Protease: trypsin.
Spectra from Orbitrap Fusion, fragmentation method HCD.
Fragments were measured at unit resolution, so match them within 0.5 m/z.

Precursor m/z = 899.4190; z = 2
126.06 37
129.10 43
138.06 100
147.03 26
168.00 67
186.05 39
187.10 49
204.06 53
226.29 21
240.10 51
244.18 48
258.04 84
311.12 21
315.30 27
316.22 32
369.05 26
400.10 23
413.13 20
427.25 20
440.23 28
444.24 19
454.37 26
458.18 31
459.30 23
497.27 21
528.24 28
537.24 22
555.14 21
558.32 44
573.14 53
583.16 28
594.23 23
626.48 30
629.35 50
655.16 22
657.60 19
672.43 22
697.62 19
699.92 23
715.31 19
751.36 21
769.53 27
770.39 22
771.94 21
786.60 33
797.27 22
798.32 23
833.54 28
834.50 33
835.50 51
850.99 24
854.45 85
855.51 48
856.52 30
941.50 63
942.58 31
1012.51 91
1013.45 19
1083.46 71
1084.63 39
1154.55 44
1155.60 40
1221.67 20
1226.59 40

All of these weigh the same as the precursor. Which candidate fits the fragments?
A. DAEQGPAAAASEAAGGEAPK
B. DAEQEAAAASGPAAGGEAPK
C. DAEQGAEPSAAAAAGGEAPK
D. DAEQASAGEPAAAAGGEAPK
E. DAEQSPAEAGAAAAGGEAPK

B, that is, DAEQEAAAASGPAAGGEAPK.

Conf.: very high
Peak identities:
y1-H2O	129.10
y1	147.03
b2	187.10
y2	244.18
y3	315.30
b3	316.22
y4-NH3 or b4-NH3	427.25
y4 or b4	444.24
b5-H2O	555.14
y6	558.32
b5	573.14
y7	629.35
b7	715.31
y10	854.45
y10 iso1	855.51
y11	941.50
y11 iso1	942.58
y12	1012.51
y12 iso1	1013.45
y13	1083.46
y13 iso1	1084.63
y14	1154.55
y14 iso1	1155.60